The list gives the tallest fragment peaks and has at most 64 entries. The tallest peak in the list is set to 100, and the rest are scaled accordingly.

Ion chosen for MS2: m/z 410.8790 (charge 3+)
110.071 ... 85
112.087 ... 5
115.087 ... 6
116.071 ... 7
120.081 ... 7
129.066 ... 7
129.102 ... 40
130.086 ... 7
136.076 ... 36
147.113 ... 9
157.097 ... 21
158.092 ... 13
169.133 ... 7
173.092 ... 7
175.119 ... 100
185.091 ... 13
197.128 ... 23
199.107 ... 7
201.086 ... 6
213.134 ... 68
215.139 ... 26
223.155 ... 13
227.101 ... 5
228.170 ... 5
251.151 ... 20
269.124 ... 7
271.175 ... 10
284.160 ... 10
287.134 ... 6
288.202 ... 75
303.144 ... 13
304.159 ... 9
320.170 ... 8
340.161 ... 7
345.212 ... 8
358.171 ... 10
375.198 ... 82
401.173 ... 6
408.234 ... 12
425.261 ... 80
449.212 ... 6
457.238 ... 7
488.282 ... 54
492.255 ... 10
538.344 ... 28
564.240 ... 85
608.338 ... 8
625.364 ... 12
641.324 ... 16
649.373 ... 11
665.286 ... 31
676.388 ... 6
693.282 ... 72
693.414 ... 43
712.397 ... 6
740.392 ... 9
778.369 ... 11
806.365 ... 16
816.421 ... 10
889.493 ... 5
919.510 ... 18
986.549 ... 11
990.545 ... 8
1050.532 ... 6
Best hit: YREDELHIR (confidence 0.99)
PTMs: none; Monoisotopic mass: 1229.6153 Da; Share of listed intensity explained: 58%; Backbone bonds with an ion: 7 of 8; Protein match: SFRICE_002781 (LOC118262911, A0A2H1WBC0); Observed mass: 1229.615 Da
Fragment ions: 110.071: Imm-H | 112.087: Imm-R-NH3 | 136.076: Imm-Y | 158.092: y1-NH3 | 175.119: y1 | 213.134: y3^2+ | 223.155: internal-LH-CO | 251.151: internal-LH | 271.175: y2-NH3 | 288.202: y2 | 303.144: b2-NH3 | 320.170: b2 | 408.234: y3-NH3 | 425.261: y3 | 449.212: b3 | 538.344: y4 | 564.240: b4 | 649.373: y5-H2O | 665.286: a5 | 693.282: b5 | 778.369: a6 | 806.365: b6 | 1050.532: y8-NH3

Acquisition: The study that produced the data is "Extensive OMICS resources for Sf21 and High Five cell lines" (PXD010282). The study's record names Spodoptera frugiperda and Trichoplusia ni. Recorded for this sample: strain: Sf21; material: cells; extract: tryptic peptides, high pH reversed-phase prefractionated; method: MaxQuant Andromeda peak list, HCD FTMS. For digestion, trypsin was used. Fragment peaks have been charge-reduced to 1+ wherever their charge could be determined.